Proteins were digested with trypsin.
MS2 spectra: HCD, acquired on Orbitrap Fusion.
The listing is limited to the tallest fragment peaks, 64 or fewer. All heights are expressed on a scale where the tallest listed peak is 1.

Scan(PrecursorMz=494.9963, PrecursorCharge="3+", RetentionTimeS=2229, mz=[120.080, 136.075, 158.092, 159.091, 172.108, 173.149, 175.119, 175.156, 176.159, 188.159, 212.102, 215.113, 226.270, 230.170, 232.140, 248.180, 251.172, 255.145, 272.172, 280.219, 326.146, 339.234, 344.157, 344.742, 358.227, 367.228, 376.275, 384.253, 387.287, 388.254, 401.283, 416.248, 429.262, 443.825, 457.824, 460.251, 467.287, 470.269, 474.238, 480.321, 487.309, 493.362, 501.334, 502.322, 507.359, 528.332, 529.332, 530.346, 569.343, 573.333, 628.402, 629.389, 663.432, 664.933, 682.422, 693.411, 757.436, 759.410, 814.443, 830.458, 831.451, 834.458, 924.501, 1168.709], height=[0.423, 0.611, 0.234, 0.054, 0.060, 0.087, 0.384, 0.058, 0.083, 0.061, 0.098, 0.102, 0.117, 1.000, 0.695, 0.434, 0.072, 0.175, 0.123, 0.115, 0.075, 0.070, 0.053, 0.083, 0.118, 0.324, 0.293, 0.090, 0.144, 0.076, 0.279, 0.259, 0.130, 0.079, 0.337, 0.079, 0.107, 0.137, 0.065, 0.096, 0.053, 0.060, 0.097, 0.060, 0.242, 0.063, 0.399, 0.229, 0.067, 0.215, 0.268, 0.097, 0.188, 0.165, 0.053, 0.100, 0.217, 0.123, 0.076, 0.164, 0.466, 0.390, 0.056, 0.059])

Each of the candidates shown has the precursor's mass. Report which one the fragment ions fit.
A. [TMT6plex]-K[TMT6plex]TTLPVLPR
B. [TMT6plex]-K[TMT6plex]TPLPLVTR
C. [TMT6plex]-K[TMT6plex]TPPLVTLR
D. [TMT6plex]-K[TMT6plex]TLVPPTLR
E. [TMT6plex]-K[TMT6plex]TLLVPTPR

E, [TMT6plex]-K[TMT6plex]TLLVPTPR. Matched b and y ion counts: 3 for A, 2 for B, 2 for C, 4 for D and 9 for E.

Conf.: 99%
Peak assignments: 175.119 y1 | 272.172 y2 | 470.269 y4 | 569.343 y5 | 682.422 y6 | 344.742 b2^2 | 401.283 b3^2 | 457.824 b4^2 | 507.359 b5^2 | 158.092 y1-17 | 255.145 y2-17 | 230.170 intact tag